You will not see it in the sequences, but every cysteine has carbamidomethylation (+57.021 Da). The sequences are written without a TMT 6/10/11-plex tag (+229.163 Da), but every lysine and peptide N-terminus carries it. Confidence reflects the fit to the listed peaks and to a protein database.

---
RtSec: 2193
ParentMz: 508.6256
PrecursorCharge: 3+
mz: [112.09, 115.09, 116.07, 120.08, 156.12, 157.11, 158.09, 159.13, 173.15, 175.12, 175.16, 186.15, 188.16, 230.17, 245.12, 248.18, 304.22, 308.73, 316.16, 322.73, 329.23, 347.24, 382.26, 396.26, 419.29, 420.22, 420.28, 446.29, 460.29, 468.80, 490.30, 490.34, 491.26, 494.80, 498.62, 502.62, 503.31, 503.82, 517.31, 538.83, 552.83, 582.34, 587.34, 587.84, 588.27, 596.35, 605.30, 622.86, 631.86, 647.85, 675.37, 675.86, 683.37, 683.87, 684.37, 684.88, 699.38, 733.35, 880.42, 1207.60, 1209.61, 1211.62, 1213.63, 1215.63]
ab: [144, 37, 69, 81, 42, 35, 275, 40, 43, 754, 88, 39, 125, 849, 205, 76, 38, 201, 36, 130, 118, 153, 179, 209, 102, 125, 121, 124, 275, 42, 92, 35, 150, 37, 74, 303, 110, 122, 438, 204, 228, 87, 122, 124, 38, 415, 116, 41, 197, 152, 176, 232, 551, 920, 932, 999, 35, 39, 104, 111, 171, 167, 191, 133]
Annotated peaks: 175.12 = y1, 420.22 = y4, 491.26 = y5, 605.30 = y6, 733.35 = y7, 880.42 = y8, 322.73 = b2 2+, 396.26 = b3 2+, 460.29 = b4 2+, 517.31 = b5 2+, 552.83 = b6 2+, 596.35 = b7 2+, 631.86 = b8 2+, 675.37 = b9 2+, 157.11 = y1-H2O, 158.09 = y1-NH3, 245.12 = y2-NH3, 316.16 = y3-NH3, 588.27 = y6-NH3, 587.34 = b7-H2O 2+, 622.86 = b8-H2O 2+, 502.62 = p-H2O 3+, 112.09 = immonium R-NH3, 120.08 = immonium F, 230.17 = tag ion, 587.84 = b7-H2O 2+ M+1
Ranked matches: {"GKFQNASASR": "confident"}
Modified residues: only the fixed ones
Molecular formula: C60[13C]8H112N18[15N]2O19
Monoisotopic mass: 1522.8622 Da
Share of listed intensity explained: 45%
Backbone bonds with an ion: 8 of 9
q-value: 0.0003
Measured neutral mass: 1522.855 Da
Order not shown by the fragments: G1-K2

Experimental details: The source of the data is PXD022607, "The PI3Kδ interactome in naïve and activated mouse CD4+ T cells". organism=Mus musculus. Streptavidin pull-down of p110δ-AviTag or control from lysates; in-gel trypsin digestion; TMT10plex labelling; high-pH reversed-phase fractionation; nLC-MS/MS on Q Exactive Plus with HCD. Sample details: material: CD4+ T cell blasts; extract: streptavidin affinity purification; mixed: p110δ-AviTag vs control pull-down, unstimulated vs TCR-stimulated. For digestion, trypsin was used. Precursors were fragmented using HCD; instrument: Q Exactive Plus.